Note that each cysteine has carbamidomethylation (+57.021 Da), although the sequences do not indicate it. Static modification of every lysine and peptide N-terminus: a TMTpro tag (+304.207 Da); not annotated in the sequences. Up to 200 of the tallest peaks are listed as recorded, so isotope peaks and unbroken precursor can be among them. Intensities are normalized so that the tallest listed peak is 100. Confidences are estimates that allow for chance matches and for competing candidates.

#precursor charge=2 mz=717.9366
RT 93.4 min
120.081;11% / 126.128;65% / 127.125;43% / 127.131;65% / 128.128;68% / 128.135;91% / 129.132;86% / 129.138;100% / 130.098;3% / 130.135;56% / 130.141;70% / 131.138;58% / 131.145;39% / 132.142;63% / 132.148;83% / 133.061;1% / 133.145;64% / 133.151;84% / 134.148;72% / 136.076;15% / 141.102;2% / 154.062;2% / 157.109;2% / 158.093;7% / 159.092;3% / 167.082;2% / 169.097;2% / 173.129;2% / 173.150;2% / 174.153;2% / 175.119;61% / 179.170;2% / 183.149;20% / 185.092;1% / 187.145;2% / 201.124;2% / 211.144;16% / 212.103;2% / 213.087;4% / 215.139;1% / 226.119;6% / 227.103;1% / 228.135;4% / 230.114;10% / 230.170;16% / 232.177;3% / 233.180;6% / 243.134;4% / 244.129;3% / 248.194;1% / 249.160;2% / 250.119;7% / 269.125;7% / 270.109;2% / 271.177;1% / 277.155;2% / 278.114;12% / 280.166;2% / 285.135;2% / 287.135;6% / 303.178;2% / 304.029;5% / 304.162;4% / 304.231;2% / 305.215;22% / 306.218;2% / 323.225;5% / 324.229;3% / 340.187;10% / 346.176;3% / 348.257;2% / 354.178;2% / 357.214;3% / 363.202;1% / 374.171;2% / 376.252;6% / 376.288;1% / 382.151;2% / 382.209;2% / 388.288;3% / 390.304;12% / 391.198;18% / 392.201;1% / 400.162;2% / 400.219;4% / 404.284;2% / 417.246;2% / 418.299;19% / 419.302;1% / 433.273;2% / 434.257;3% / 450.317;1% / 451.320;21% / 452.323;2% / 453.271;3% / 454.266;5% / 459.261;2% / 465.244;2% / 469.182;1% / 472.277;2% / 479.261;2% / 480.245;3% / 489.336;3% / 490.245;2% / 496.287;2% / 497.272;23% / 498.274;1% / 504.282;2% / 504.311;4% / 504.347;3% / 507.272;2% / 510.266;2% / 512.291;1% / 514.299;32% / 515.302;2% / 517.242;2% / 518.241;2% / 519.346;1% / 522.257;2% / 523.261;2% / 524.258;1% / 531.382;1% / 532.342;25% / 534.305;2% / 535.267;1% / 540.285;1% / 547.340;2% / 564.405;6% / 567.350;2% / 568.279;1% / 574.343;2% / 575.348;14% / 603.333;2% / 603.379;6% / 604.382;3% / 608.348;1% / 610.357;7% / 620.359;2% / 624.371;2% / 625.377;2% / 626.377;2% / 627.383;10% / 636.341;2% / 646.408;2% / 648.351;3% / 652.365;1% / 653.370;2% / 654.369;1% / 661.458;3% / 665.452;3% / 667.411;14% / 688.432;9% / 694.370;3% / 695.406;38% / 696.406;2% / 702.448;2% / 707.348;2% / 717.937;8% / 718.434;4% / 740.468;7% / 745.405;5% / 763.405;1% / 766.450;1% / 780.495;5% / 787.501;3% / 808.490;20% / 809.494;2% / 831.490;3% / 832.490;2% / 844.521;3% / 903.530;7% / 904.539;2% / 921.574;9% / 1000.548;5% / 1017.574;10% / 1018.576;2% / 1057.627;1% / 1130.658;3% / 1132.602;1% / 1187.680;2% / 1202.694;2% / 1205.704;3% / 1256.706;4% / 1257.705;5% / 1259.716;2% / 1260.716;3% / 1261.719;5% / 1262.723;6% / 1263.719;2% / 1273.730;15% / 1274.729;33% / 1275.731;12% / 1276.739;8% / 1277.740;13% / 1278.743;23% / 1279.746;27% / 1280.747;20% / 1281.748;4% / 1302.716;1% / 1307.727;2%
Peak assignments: 175.119 (y1) | 304.162 (y2) | 417.246 (y3) | 514.299 (y4) | 627.383 (y5) | 740.468 (y6) | 903.530 (y7) | 1017.574 (y8) | 418.299 (b1) | 532.342 (b2) | 695.406 (b3) | 808.490 (b4) | 921.574 (b5) | 157.109 (y1-18) | 158.093 (y1-17) | 287.135 (y2-17) | 400.219 (y3-17) | 496.287 (y4-18) | 497.272 (y4-17) | 610.357 (y5-17) | 1000.548 (y8-17) | 390.304 (a1) | 504.347 (a2) | 667.411 (a3) | 780.495 (a4) | 717.937 (p(2+)) | 183.149 (internal LP-28) | 211.144 (internal LP) | 215.139 (internal LE-28) | 243.134 (internal LE) | 249.160 (internal YI-28) | 250.119 (internal NY-28) | 277.155 (internal YI) | 278.114 (internal NY) | 324.229 (internal ILP) | 340.187 (internal PLE) | 391.198 (internal NYI) | 453.271 (internal LPLE) | 504.282 (internal NYIL) | 136.076 (imm(Y)) | 305.215 (whole tag) | 126.128 (reporter ion) | 127.125 (reporter ion) | 127.131 (reporter ion) | 128.128 (reporter ion) | 128.135 (reporter ion) | 129.132 (reporter ion) | 129.138 (reporter ion) | 130.135 (reporter ion) | 130.141 (reporter ion) | 131.138 (reporter ion) | 131.145 (reporter ion) | 132.142 (reporter ion) | 132.148 (reporter ion) | 133.145 (reporter ion) | 133.151 (reporter ion) | 134.148 (reporter ion) | 306.218 (whole tag iso1) | 392.201 (internal NYI iso1) | 419.302 (b1 iso1) | 498.274 (y4-17 iso1) | 515.302 (y4 iso1) | 696.406 (b3 iso1) | 718.434 (p(2+) iso1) | 809.494 (b4 iso1) | 904.539 (y7 iso1) | 1018.576 (y8 iso1)
Matches:
  LNYILPLER (very high)
Intensity explained: 75% | Cleavages seen: 8 of 8 | Protein match: ATP-binding cassette, subfamily A (ABC1), member 8a (Abca8a, D3ZCF8) | Location: 750-758 | Taxon: Rattus norvegicus | Observed mass: 1433.859 Da | Order not shown by the fragments: none

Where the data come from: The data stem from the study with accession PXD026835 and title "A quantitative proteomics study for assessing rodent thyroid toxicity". Sample source (organism): Rattus norvegicus. Conditions of this sample: strain: Wistar (RjHan:WI), male; material: liver; fraction: 1. The protease here was trypsin. Instrument = Q Exactive HF; fragmentation = HCD.